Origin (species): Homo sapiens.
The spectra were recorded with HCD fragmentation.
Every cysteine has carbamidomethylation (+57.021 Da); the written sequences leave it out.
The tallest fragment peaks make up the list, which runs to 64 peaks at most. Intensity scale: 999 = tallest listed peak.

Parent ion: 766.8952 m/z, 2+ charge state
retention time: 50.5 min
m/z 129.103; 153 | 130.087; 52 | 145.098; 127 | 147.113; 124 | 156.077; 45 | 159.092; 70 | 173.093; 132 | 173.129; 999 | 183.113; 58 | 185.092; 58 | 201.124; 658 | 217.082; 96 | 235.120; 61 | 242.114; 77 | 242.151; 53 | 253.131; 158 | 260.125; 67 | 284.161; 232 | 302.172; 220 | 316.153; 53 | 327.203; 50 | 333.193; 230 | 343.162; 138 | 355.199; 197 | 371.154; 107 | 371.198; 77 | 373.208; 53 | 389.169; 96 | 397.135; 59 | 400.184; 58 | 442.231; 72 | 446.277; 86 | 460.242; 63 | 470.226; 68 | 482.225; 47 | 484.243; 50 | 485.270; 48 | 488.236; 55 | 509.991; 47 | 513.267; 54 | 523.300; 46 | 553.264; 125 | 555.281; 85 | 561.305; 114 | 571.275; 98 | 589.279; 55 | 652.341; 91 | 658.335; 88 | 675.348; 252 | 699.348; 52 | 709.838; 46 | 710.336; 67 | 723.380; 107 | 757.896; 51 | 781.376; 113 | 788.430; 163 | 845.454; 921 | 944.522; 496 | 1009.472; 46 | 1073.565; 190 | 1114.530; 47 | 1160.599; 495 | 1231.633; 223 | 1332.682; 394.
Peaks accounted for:
y1-H2O	129.103
y1-NH3	130.087
internal TA-CO	145.098
y1	147.113
immonium W	159.092
internal TA	173.093
a2	173.129
b2-H2O	183.113
b2	201.124
internal SE	217.082
internal TAS-H2O	242.114
internal TAS	260.125
b3-H2O	284.161
b3	302.172
internal SEV	316.153
y2	333.193
internal IND	343.162
b4-H2O	355.199
b4	373.208
internal TASE	389.169
internal GIND	400.184
b5-H2O	442.231
y3	446.277
b5	460.242
y4	561.305
b6-H2O	571.275
b6	589.279
y12-NH3^2+	658.335
y5	675.348
prec-H2O^2+	757.896
y6	788.430
y7	845.454
y8	944.522
y9	1073.565
y10	1160.599
y11	1231.633
y12	1332.682
Best match: TVTASEVGINDLWK, probability 0.90
PTMs: none
Calculated monoisotopic mass: 1531.7882 Da
Bonds covered: 12 of 13
Protein match: Protein FAM234B (FAM234B, A2RU67)
Organism: Homo sapiens
Precursor neutral mass: 1531.776 Da